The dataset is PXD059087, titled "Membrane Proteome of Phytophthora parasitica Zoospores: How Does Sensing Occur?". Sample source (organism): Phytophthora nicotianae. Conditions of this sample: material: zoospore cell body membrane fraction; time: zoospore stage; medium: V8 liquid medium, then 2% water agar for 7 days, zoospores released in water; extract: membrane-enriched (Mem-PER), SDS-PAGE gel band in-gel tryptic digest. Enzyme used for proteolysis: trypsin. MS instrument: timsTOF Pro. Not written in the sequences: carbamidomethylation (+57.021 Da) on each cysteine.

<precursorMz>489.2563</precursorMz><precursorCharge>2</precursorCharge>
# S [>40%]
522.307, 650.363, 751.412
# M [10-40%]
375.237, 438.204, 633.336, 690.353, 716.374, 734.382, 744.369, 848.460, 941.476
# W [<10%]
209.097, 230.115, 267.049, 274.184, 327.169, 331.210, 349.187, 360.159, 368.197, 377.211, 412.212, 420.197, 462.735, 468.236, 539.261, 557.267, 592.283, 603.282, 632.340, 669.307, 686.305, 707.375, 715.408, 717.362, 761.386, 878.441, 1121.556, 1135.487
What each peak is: 274.184 (y2), 375.237 (y3), 522.307 (y4), 650.363 (y5), 751.412 (y6), 848.460 (y7), 603.282 (b5), 632.340 (y5-H2O), 633.336 (y5-NH3), 734.382 (y6-NH3), 438.204 (b4-H2O), 686.305 (b6-H2O), 230.115 (int. TQ), 327.169 (int. PTQ)
Peptide call: EPTQFTVR, 0.99
Mods: none | Chemical formula: C43H68N12O14 | Theoretical neutral mass: 976.4978 Da | Mass error: +0.3 ppm | Explained intensity: 70% | Observed mass: 976.498 Da | Stretches of unproven order: V7-R8